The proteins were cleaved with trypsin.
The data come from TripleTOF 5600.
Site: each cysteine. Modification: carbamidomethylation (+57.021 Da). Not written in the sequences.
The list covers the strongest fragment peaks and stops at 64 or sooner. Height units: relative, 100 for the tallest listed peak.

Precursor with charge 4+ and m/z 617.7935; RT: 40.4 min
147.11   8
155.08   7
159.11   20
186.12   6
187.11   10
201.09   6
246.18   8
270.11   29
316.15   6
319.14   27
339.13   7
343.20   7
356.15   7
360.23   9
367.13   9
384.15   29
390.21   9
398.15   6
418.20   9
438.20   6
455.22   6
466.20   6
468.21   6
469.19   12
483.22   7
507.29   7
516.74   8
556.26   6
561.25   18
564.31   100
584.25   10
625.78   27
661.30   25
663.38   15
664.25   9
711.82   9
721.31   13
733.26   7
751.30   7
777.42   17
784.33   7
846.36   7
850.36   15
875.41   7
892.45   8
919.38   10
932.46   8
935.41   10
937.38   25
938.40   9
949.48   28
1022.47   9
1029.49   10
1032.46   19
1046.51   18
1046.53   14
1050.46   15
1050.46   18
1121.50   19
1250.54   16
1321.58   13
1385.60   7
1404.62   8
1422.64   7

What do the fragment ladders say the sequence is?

The neutral mass calculated from the precursor m/z 617.7935 and charge 4+ is 2467.145 Da.

From a start of water plus a proton (19.018), the y ions read from the C-terminal end:
y1 147.11: +128.09 = K
y2 246.18: +99.07 = V
y3 360.23: +114.05 = N
y4 507.29: +147.06 = F
y5 564.31: +57.02 = G
y6 663.38: +99.07 = V
y7 777.42: +114.04 = N
y8 892.45: +115.03 = D
y9 949.48: +57.03 = G
y10 1046.53: +97.05 = P
Remainder from the last y ion to MH+: 1421.62 = an unresolved gap

In the b series, reading runs from the N-terminus and begins at a proton (1.007):
b2 187.11: +186.10 = tentatively S + V, order unknown
b3 316.15: +129.04 = E
b5 584.25: +268.10 = tentatively H + M, order unknown
b6 721.31: +137.06 = H
b7 850.36: +129.05 = E
b8 937.38: +87.02 = S
b9 1050.46: +113.08 = L/I
b10 1121.50: +71.04 = A
b11 1250.54: +129.04 = E
b12 1321.58: +71.04 = A
b13 1422.64: +101.06 = T

So far the sequence reads [186.10 Da]E[268.10 Da]HESLAEATPGDNVGFNVK, with masses in place of the unread parts. Read L as L or I.

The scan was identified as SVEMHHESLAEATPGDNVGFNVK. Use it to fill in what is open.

- SV: calculated 186.100, observed 186.10
- MH: calculated 268.099, observed 268.10
Its calculated mass is 2467.144 Da, and the precursor gives 2467.145.

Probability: 99%
Labelled peaks: 147.11 is y1+ | 155.08 is int(PG) | 159.11 is a2+ | 187.11 is b2+ | 201.09 is int(AE) | 246.18 is y2+ | 270.11 is int(PGD) | 316.15 is b3+ | 319.14 is int(GFN) | 343.20 is y3-NH3+ | 360.23 is y3+ | 384.15 is int(PGDN) | 398.15 is int(EMH) | 469.19 is b8++ | 483.22 is int(PGDNV) | 507.29 is y4+ | 516.74 is b9-H2O++ | 556.26 is a5+ | 561.25 is b10++ | 564.31 is y5+ | 584.25 is b5+ | 625.78 is b11++ | 661.30 is b12++ | 663.38 is y6+ | 711.82 is b13++ | 721.31 is b6+ | 777.42 is y7+ | 846.36 is b16++ | 850.36 is b7+ | 892.45 is y8+ | 919.38 is b8-H2O+ | 932.46 is y9-NH3+ | 937.38 is b8+ | 949.48 is y9+ | 1022.47 is a9+ | 1029.49 is y10-NH3+ | 1032.46 is b9-H2O+ | 1046.53 is y10+ | 1050.46 is b9+ | 1121.50 is b10+ | 1250.54 is b11+ | 1321.58 is b12+ | 1404.62 is b13-H2O+ | 1422.64 is b13+